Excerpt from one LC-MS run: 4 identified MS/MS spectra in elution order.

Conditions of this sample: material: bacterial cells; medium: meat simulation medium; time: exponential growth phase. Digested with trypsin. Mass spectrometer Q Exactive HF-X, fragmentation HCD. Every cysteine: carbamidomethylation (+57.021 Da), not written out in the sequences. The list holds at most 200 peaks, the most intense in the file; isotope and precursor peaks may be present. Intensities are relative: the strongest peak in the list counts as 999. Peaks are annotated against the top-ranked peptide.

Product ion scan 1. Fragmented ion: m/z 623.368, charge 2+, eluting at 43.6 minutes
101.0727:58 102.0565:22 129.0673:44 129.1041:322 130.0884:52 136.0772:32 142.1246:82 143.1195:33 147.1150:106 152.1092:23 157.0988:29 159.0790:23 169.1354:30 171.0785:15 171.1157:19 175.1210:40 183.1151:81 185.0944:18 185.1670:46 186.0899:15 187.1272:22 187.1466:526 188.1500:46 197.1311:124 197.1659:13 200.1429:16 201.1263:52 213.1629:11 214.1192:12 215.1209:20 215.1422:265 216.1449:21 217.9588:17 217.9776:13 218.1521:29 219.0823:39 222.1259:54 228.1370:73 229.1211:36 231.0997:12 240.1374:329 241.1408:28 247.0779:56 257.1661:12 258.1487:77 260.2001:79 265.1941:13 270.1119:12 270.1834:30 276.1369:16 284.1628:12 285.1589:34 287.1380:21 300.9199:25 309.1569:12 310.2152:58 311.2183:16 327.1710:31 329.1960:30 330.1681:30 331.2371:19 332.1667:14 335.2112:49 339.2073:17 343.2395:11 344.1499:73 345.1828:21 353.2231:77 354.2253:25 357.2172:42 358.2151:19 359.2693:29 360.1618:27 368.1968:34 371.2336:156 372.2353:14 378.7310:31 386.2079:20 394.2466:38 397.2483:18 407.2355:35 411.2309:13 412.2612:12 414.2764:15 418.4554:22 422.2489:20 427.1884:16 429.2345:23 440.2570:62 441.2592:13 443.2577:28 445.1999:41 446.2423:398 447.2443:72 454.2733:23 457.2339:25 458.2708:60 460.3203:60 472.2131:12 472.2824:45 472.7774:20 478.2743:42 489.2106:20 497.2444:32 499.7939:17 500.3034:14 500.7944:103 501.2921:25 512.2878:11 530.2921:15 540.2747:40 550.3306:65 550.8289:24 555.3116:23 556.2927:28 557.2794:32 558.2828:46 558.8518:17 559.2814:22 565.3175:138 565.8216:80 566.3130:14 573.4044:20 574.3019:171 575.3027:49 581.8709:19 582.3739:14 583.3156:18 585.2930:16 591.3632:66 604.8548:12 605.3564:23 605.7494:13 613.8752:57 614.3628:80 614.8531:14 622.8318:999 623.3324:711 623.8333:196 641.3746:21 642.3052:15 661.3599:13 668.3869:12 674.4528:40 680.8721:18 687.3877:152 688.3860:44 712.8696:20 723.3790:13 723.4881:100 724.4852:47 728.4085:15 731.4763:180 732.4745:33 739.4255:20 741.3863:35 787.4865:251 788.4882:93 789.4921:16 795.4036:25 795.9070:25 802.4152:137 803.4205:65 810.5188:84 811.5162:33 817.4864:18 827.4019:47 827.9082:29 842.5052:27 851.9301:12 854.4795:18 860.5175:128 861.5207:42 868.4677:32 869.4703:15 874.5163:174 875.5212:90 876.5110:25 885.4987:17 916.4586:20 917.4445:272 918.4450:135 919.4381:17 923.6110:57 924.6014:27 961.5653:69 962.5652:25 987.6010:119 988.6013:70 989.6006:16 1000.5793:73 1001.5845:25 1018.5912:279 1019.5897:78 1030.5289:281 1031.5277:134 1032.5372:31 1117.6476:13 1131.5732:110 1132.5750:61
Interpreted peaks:
101.0727,a(2)
102.0565,Imm-E
129.0673,b(2)
129.1041,y(1)-18
130.0884,y(1)-17
147.1150,y(1)
200.1429,a(3)
228.1370,b(3)
240.1374,int(VGT-18)
241.1408,int(VGT-18) isotope
257.1661,a(4)
258.1487,int(VGT)
260.2001,y(2)
285.1589,b(4)
358.2151,a(5)
359.2693,y(3)
368.1968,b(5)-18
386.2079,b(5)
422.2489,y(8)-17(2+)
460.3203,y(4)
472.2824,y(9)-18(2+)
472.7774,y(9)-17(2+)
497.2444,b(6)-18
500.7944,y(10)-18(2+)
501.2921,y(10)-18(2+) isotope
550.3306,y(11)-18(2+)
550.8289,y(11)-18(2+) isotope
573.4044,y(5)
614.3628,parent-18(2+)
614.8531,parent-17(2+)
674.4528,y(6)
731.4763,y(7)
732.4745,y(7) isotope
842.5052,y(8)-18
860.5175,y(8)
861.5207,y(8) isotope
961.5653,y(9)
962.5652,y(9) isotope
1000.5793,y(10)-18
1001.5845,y(10)-18 isotope
1018.5912,y(10)
1019.5897,y(10) isotope
Putative peptide: GAVGTEGTLTVIK (almost certain)
Chemical formula: C54H96N14O19 | Species: Carnobacterium maltaromaticum | Residues whose order the peaks leave open: G1-A2
Likely co-fragmented peptide: ITLDDIQPSSR/2 at m/z 622.84, with y(1) 175.1210, b(2) 215.1422, b(4) 443.2577, y(4) 446.2423, b(5) 558.2828, y(5) 574.3019, y(6) 687.3877, y(7) 802.4152, y(8) 917.4445, y(9) 1030.5289, y(10) 1131.5732

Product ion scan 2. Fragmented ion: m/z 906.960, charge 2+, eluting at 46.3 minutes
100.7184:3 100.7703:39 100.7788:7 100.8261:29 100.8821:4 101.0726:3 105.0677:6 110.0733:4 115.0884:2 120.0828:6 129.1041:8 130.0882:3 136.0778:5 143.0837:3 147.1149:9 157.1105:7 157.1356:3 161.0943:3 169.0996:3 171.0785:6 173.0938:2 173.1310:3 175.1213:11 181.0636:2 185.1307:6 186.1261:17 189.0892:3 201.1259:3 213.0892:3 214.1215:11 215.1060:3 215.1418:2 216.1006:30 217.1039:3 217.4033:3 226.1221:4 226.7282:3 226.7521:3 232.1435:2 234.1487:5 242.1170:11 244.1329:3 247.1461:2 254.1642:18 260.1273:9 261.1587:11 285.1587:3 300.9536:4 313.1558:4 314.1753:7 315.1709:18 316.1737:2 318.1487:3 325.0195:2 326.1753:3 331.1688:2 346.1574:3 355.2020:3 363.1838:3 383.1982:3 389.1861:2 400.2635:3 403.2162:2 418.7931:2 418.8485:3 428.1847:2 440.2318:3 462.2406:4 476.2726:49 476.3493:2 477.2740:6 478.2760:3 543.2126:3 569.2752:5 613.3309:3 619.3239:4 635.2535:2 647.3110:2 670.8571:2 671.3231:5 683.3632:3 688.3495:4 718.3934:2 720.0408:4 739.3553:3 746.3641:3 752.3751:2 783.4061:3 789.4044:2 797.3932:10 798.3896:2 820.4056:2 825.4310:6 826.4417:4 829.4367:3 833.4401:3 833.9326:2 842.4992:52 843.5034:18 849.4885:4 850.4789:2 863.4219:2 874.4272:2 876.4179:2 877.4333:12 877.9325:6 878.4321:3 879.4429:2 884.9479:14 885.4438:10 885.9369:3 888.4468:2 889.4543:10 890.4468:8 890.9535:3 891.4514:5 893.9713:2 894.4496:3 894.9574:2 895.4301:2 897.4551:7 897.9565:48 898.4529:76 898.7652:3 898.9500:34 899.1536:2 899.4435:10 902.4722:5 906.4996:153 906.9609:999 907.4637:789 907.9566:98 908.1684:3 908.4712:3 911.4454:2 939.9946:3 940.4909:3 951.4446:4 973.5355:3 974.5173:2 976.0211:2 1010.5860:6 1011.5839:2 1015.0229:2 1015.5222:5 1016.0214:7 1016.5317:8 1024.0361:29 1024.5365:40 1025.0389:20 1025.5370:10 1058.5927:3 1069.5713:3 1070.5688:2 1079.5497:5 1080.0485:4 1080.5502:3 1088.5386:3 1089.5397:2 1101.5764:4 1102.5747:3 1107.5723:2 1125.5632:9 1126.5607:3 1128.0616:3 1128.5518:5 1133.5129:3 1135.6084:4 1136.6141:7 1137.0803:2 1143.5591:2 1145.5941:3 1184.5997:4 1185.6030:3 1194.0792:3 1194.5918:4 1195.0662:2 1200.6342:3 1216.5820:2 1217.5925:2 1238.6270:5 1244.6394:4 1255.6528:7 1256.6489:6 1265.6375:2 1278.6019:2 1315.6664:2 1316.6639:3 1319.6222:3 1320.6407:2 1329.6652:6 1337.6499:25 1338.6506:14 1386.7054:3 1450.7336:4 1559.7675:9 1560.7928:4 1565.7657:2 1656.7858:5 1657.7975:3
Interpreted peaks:
157.1105,y(1)-18
175.1213,y(1)
232.1435,y(2)
254.1642,b(2)
326.1753,int(PDI)
346.1574,y(3)-17
363.1838,y(3)
440.2318,b(4)
476.2726,y(4)
477.2740,y(4) isotope
478.2760,y(4) 2nd isotope
569.2752,b(5)
671.3231,y(6)-17
688.3495,y(6)
789.4044,y(7)
797.3932,b(7)
798.3896,b(7) isotope
820.4056,y(15)-17(2+)
897.9565,parent-18(2+)
898.4529,parent-17(2+)
898.9500,parent-17(2+) isotope
902.4722,y(8)
906.9609,parent(2+)
907.4637,parent(2+) isotope
911.4454,b(8)
1024.5365,b(9)
1025.5370,b(9) isotope
1107.5723,b(10)-18
1125.5632,b(10)
1126.5607,b(10) isotope
1128.5518,y(10)-17
1145.5941,y(10)
1244.6394,y(11)
1319.6222,b(12)-18
1337.6499,b(12)
1338.6506,b(12) isotope
1450.7336,b(13)
1559.7675,y(14)
1656.7858,y(15)
1657.7975,y(15) isotope
Putative peptide: RPGEEVENLTPDIMGR (almost certain)
Chemical formula: C75H125N23O27S | Species: Carnobacterium maltaromaticum | Residues whose order the peaks leave open: G3-E4, P11-D12

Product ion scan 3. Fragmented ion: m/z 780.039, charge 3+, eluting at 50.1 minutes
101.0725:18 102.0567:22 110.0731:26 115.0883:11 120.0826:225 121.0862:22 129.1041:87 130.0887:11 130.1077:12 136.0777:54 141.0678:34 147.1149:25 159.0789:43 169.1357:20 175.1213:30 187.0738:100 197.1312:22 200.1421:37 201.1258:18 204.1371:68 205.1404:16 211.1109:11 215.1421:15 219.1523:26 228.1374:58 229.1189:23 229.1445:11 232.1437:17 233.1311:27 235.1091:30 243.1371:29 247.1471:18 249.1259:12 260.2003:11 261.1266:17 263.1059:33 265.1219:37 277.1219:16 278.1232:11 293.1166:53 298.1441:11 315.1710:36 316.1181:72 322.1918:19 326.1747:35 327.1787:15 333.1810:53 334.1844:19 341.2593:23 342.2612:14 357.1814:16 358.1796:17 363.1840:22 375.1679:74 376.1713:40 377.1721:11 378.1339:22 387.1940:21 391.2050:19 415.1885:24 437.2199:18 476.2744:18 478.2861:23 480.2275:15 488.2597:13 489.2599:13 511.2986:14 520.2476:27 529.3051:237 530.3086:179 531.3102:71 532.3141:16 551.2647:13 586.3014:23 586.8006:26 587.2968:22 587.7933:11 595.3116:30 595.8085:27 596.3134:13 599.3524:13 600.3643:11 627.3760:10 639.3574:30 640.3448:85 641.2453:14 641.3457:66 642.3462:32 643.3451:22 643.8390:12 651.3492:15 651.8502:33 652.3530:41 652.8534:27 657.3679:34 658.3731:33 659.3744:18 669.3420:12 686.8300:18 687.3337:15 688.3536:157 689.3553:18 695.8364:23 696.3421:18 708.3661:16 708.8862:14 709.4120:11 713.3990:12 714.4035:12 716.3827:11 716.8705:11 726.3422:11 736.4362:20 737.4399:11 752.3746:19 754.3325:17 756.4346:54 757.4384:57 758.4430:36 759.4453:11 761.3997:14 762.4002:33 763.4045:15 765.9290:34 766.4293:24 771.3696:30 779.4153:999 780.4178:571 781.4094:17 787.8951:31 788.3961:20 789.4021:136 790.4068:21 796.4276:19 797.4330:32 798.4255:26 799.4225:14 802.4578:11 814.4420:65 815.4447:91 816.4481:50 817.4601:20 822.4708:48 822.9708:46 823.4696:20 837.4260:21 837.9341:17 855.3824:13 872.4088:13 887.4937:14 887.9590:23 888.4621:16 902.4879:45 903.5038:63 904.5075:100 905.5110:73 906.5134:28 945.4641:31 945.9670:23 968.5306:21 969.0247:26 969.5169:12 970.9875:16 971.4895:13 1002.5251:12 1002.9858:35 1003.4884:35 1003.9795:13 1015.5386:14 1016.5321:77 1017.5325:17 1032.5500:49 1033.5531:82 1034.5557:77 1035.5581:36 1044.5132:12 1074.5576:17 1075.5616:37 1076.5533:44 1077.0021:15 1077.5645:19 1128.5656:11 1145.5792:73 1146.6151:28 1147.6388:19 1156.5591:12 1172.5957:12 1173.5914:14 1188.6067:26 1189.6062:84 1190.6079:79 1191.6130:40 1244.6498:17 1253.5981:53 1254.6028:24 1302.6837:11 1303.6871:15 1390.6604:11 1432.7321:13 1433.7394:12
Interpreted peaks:
102.0567,Imm-E
110.0731,Imm-H
120.0826,Imm-F
121.0862,Imm-F isotope
159.0789,a(2)
175.1213,y(1)
187.0738,b(2)
326.1747,y(5)-18(2+)
669.3420,y(5)
686.8300,y(12)-18(2+)
687.3337,y(12)-18(2+) isotope
695.8364,y(12)(2+)
696.3421,y(12)(2+) isotope
752.3746,y(13)(2+)
787.8951,y(14)(2+)
788.3961,y(14)(2+) isotope
837.4260,y(15)(2+)
837.9341,y(15)(2+) isotope
887.9590,y(16)(2+)
888.4621,y(16)(2+) isotope
945.4641,y(17)(2+)
945.9670,y(17)(2+) isotope
970.9875,y(18)-64(2+)
971.4895,y(18)-64(2+) isotope
1002.9858,y(18)(2+)
1003.4884,y(18)(2+) isotope
1156.5591,y(10)
1189.6062,y(11)-64
1190.6079,y(11)-64 isotope
1191.6130,y(11)-64 2nd isotope
1253.5981,y(11)
1254.6028,y(11) isotope
1390.6604,y(12)
Putative peptide: ADFDDTVAIHPTGAEEFVTM[Oxidation]R (almost certain)
Chemical formula: C101H152N26O36S | Species: Carnobacterium maltaromaticum | Residues whose order the peaks leave open: A1-D2, T12-E16, F17-M20

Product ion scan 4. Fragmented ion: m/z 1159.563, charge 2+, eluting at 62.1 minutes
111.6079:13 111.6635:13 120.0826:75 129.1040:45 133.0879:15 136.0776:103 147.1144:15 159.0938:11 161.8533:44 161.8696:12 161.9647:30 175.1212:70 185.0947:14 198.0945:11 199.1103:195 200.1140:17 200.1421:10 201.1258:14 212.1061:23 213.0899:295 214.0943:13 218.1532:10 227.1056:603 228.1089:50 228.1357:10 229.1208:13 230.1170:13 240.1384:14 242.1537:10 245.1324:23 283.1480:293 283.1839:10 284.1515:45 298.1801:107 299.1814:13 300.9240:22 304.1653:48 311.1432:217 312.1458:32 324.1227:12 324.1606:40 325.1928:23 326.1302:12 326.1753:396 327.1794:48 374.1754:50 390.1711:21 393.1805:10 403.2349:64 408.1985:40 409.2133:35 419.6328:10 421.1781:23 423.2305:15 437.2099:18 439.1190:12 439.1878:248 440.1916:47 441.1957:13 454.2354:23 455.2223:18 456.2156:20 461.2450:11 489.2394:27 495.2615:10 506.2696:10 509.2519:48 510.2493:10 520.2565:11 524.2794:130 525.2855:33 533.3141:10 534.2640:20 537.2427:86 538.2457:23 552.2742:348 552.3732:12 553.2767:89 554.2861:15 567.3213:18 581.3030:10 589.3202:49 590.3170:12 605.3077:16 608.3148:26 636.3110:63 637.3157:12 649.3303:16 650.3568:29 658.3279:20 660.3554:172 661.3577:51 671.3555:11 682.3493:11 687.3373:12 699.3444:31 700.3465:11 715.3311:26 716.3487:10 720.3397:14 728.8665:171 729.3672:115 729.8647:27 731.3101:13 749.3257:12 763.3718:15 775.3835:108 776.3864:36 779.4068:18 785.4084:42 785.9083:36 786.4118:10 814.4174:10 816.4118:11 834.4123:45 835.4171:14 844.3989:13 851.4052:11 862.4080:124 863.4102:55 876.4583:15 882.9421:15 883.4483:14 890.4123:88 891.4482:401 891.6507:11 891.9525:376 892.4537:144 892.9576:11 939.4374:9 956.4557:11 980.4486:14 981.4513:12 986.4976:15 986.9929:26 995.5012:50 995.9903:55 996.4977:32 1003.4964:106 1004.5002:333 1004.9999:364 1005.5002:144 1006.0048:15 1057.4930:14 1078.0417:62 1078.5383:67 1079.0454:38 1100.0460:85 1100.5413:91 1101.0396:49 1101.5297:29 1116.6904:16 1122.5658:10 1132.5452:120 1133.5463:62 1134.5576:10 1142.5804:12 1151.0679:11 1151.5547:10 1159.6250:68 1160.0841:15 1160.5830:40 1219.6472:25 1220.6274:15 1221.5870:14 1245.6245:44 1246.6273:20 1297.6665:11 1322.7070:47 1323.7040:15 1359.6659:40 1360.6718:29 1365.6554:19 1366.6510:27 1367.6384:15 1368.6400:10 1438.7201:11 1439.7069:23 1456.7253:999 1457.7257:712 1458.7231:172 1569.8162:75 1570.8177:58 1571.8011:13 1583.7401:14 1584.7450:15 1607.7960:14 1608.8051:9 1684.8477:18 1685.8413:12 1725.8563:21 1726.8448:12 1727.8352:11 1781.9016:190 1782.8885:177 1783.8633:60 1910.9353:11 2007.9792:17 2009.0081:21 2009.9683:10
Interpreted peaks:
120.0826,Imm-F
136.0776,Imm-Y
159.0938,Imm-W
175.1212,y(1)
185.0947,int(PD-28)
199.1103,int(PE-28)
200.1140,int(PE-28) isotope
200.1421,int(NL-28)
201.1258,int(DI-28)
212.1061,int(PN)
213.0899,int(PD)
214.0943,int(PD) isotope
227.1056,int(PE)
228.1089,int(PE) isotope
228.1357,int(NL)
229.1208,int(DI)
245.1324,int(FP)
283.1480,a(2)
284.1515,a(2) isotope
304.1653,y(2)
311.1432,b(2)
312.1458,b(2) isotope
324.1606,int(PEP)
325.1928,int(IPN)
326.1753,int(PDI)
327.1794,int(PDI) isotope
374.1754,int(FPE)
403.2349,y(3)
408.1985,b(3)
423.2305,int(PDIP)
439.1878,int(PEPD)
440.1916,int(PEPD) isotope
441.1957,int(PEPD) 2nd isotope
454.2354,int(PNLE)
455.2223,int(EPDI)
537.2427,b(4)
538.2457,b(4) isotope
552.2742,int(PEPDI)
553.2767,int(PEPDI) isotope
567.3213,int(PNLEI)
589.3202,y(4)
649.3303,int(PEPDIP)
650.3568,int(PDIPNL)
660.3554,y(5)
661.3577,y(5) isotope
682.3493,int(PNLEID)
728.8665,y(12)(2+)
729.3672,y(12)(2+) isotope
729.8647,y(12)(2+) 2nd isotope
731.3101,b(6)-18
749.3257,b(6)
775.3835,y(6)
776.3864,y(6) isotope
785.4084,y(13)(2+)
785.9083,y(13)(2+) isotope
786.4118,y(13)(2+) 2nd isotope
834.4123,y(14)-17(2+)
844.3989,b(7)-18
862.4080,b(7)
863.4102,b(7) isotope
882.9421,y(15)-17(2+)
883.4483,y(15)-17(2+) isotope
890.4123,y(7)
891.4482,y(15)(2+)
891.9525,y(15)(2+) isotope
892.4537,y(15)(2+) 2nd isotope
892.9576,y(15)(2+) 3rd isotope
995.5012,y(17)-18(2+)
995.9903,y(17)-17(2+)
996.4977,y(17)-17(2+) isotope
1003.4964,y(8)
1004.5002,y(17)(2+)
1004.9999,y(17)(2+) isotope
1005.5002,y(17)(2+) 2nd isotope
1006.0048,y(17)(2+) 3rd isotope
1078.0417,y(18)(2+)
1078.5383,y(18)(2+) isotope
1079.0454,y(18)(2+) 2nd isotope
1132.5452,y(9)
1133.5463,y(9) isotope
1134.5576,y(9) 2nd isotope
1151.0679,parent-17(2+)
1245.6245,y(10)
1246.6273,y(10) isotope
1359.6659,y(11)
1360.6718,y(11) isotope
1438.7201,y(12)-18
1439.7069,y(12)-17
1456.7253,y(12)
1457.7257,y(12) isotope
1458.7231,y(12) 2nd isotope
1569.8162,y(13)
1570.8177,y(13) isotope
1684.8477,y(14)
1685.8413,y(14) isotope
1781.9016,y(15)
1910.9353,y(16)
2007.9792,y(17)
Putative peptide: YFPEPDIPNLEIDDAWVER (highly likely)
Chemical formula: C107H152N24O34 | Species: Carnobacterium maltaromaticum | Residues whose order the peaks leave open: none